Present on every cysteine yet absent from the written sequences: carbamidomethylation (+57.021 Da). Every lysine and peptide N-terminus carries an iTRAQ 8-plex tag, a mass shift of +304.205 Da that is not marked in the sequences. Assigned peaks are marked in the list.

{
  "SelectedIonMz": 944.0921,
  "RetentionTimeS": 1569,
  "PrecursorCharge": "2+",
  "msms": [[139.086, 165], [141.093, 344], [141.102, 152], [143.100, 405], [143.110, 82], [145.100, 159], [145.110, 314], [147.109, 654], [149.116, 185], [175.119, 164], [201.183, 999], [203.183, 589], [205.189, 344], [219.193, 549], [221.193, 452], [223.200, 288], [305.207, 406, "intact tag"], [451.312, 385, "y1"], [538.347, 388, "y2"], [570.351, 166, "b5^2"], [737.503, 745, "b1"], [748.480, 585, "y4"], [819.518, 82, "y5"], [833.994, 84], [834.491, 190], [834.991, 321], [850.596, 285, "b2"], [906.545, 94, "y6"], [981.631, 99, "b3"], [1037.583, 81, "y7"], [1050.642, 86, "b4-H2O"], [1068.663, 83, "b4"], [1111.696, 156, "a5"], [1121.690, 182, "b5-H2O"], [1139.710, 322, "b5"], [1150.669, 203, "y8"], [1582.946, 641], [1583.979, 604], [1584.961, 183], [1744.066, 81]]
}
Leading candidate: KLMSAPLSK
Probability: 0.50
Lower-ranked matches: KIMSAPLSK (confidence 0.50)
These differ only by I and L, which have the same mass.

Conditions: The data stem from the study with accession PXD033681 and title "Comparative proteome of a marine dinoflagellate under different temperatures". The analysed material came from Prorocentrum donghaiense. Experimental condition: material: cells; medium: K medium in filtered seawater (30 psu); itraq mix: 19, 22, 25 and 28 °C, two biological replicates each. Proteins were cut into peptides with trypsin. The spectra come from Q Exactive, and fragmentation was by HCD.